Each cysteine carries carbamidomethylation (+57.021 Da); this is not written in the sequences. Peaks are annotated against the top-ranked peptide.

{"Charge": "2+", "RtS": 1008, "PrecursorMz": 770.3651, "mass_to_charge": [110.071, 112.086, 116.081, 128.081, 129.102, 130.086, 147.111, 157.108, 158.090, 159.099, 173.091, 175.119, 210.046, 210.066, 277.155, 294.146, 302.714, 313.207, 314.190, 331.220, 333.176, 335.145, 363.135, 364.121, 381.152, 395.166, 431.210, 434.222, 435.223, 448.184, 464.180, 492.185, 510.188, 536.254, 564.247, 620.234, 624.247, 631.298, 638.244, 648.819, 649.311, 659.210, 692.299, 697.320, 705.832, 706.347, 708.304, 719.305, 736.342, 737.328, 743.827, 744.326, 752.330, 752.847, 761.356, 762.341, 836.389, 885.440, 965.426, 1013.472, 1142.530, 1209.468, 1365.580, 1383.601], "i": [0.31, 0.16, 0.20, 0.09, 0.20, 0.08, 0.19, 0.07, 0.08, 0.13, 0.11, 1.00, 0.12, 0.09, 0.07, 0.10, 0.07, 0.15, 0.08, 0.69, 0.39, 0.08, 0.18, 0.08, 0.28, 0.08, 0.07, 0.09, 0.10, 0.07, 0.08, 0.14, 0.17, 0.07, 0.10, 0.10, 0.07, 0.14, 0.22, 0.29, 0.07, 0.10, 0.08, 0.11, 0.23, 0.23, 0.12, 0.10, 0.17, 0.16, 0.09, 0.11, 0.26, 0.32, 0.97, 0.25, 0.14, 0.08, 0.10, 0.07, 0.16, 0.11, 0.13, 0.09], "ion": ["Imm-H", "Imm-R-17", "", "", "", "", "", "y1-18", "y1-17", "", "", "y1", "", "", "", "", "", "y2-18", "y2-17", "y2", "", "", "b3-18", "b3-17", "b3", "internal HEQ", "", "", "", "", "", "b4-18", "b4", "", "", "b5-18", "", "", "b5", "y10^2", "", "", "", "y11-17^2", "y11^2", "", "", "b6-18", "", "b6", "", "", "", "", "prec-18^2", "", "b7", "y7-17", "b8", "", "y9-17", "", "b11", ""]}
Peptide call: ENHEQVVEEDRR
Match confidence: 0.99
Modified residues: none
Precursor error: +5.4 ppm
Backbone bonds with an ion: 10 of 11
Observed mass: 1538.716 Da

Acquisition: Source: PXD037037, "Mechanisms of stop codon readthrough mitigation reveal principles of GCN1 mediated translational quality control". The study's record names Caenorhabditis elegans and Homo sapiens. The proteins were cleaved with trypsin. Fragment spectra were generated by HCD and measured on Q Exactive HF.